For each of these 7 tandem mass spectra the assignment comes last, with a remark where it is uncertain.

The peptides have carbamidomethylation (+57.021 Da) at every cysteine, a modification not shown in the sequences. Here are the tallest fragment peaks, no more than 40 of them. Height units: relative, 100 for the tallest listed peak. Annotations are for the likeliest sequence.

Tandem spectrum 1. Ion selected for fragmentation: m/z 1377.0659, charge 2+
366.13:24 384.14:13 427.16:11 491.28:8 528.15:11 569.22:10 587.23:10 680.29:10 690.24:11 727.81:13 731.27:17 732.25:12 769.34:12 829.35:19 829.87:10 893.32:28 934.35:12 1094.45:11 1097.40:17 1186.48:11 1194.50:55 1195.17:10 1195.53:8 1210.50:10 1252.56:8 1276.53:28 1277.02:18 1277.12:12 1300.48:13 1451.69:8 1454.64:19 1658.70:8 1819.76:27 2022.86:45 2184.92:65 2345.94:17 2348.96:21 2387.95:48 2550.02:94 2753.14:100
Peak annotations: nothing assigned
Hits: no confident match

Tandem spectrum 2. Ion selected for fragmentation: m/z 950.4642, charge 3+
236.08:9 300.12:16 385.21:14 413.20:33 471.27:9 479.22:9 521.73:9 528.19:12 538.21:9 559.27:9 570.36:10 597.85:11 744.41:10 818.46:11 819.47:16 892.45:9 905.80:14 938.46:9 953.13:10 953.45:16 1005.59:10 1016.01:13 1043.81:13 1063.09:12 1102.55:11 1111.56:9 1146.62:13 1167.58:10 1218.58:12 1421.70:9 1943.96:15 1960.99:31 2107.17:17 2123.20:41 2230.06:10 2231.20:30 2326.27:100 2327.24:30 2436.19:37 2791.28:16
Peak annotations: nothing assigned
Hits: no confident match

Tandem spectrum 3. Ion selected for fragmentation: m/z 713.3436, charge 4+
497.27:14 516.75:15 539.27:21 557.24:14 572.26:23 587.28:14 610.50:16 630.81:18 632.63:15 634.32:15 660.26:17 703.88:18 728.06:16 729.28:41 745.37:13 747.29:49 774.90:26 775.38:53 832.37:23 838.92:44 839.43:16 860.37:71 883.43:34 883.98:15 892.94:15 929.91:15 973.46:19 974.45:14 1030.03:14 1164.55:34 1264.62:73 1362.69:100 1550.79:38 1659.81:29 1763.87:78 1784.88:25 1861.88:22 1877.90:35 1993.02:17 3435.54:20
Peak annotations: nothing assigned
Hits: not identified

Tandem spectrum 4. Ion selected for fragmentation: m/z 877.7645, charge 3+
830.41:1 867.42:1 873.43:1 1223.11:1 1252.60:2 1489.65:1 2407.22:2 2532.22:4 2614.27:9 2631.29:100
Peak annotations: nothing assigned
Hits: unidentified

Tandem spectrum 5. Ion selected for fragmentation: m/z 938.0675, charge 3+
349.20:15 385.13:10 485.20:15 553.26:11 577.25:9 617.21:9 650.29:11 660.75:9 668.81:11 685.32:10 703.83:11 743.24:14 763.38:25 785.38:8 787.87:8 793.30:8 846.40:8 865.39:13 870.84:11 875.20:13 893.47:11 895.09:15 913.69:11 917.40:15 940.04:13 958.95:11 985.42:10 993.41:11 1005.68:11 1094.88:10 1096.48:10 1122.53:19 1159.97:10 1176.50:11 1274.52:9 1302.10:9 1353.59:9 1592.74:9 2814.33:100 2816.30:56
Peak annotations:
| m/z | ion |
|---|---|
| 763.38 | y7 |
| 349.20 | y3 |
| 703.83 | y13-H2O^2 |
| 668.81 | y12-NH3^2 |
| 1592.74 | y15 |
| 1353.59 | y12 |
| 787.87 | y15-H2O^2 |
Hits:
* TTDEGTSNNGENPAATMTEQGEDITTK (possible, 60%)

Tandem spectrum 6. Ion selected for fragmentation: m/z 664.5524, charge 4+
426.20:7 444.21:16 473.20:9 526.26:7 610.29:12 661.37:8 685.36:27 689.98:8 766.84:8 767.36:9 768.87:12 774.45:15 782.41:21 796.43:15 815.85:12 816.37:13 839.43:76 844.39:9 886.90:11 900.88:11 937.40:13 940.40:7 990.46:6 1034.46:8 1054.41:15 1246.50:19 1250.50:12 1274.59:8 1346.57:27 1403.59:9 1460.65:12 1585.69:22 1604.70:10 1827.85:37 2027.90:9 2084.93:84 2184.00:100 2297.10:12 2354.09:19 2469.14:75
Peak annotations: nothing assigned
Hits: no reliable match

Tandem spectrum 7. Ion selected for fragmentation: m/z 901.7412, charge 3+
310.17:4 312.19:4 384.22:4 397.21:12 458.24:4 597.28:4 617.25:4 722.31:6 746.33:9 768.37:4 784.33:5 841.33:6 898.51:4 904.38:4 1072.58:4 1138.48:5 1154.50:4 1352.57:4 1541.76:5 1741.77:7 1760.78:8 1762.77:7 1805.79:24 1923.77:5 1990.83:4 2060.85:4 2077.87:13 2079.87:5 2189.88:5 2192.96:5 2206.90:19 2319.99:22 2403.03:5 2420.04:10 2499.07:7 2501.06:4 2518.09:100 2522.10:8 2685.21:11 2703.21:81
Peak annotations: nothing assigned
Hits: no confident match

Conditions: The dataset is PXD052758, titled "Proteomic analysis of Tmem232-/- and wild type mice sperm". The sample was taken from Mus musculus. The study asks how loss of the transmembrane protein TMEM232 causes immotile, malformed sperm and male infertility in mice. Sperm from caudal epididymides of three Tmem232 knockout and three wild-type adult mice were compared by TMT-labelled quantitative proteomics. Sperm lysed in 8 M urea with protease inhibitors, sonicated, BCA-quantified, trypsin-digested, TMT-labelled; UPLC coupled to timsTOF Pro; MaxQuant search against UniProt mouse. The enzyme used for digestion was trypsin. Tandem mass spectra were obtained on timsTOF Pro. The peak lists were processed by MaxQuant, which moves fragments of known charge to their 1+ m/z.